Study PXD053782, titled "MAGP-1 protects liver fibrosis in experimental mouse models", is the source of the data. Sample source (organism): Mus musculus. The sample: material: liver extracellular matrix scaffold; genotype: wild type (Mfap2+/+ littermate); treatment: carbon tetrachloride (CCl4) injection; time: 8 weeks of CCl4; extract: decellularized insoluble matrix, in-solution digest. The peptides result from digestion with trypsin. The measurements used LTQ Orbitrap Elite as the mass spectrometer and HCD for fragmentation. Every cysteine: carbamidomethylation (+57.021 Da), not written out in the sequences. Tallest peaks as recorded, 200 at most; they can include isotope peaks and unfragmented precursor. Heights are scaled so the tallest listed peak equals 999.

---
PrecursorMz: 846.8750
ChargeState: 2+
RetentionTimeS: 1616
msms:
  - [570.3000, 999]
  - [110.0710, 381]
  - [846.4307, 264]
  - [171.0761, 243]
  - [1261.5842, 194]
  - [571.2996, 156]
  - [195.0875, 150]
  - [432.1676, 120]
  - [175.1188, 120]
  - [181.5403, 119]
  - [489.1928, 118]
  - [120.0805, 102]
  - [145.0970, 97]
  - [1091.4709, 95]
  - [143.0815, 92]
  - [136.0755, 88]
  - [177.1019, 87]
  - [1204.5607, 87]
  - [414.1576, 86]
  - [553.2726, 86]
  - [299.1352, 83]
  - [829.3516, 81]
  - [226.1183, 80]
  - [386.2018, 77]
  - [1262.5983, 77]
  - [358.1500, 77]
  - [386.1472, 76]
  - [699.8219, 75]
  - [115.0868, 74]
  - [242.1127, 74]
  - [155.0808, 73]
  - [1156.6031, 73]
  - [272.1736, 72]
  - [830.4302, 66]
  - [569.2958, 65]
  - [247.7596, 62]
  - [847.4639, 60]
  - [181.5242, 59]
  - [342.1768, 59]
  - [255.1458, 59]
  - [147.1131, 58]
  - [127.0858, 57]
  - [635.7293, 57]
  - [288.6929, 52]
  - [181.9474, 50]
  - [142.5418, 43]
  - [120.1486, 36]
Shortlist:
  MYHGIQDYDPNSPR	99%
Mods: none; Chemical formula: C73H105N21O24S; Theoretical neutral mass: 1691.7362 Da; Error: -0.4 ppm; Explained intensity: 58%; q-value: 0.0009; Source protein: Phytanoyl-CoA dioxygenase, peroxisomal (Phyh, O35386); Organism: Mus musculus; Observed mass: 1691.735 Da; Residues whose order the peaks leave open: M1-Y2, Q6-D9, P10-S12
Peak labels:
110.0710  immonium H
136.0755  immonium Y
175.1188  y1
195.0875  int. HG
255.1458  y2-NH3
272.1736  y2
299.1352  int. PNS
342.1768  y3-NH3
358.1500  int. YHG
414.1576  b3-H2O
432.1676  b3
489.1928  b4
553.2726  y5-NH3
570.3000  y5
571.2996  y5 M+1
699.8219  y12^2+
1091.4709  y9
1204.5607  y10
1261.5842  y11
1262.5983  y11 M+1